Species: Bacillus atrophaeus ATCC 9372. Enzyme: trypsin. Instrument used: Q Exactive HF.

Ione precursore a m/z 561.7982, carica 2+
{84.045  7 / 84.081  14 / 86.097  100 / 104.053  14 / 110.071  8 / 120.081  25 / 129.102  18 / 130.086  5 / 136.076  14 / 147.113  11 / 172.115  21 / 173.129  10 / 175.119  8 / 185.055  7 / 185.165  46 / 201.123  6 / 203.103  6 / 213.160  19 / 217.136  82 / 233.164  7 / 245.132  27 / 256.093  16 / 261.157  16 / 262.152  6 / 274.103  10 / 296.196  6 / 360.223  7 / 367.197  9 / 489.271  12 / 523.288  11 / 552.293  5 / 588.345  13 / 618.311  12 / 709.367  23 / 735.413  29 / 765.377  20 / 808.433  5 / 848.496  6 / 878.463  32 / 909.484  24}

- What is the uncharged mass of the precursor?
  A neutral mass of 1121.582 Da follows from (m/z − 1.00728) × 2.

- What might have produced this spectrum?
  MILFEEVNK (prob. 99%)

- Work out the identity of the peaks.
  84.045 (imm E-H2O), 84.081 (imm K-NH3), 86.097 (imm L/I), 104.053 (imm M), 120.081 (imm F), 129.102 (y1-H2O), 130.086 (y1-NH3), 147.113 (y1), 217.136 (a2), 245.132 (b2), 261.157 (y2), 360.223 (y3), 489.271 (y4), 618.311 (y5), 765.377 (y6), 878.463 (y7)
Likely also present: DSAIFVNISR/2 at m/z 561.30, with 175.119 (y1), 262.152 (y2), 274.103 (b3), 588.345 (y5), 735.413 (y6), 848.496 (y7)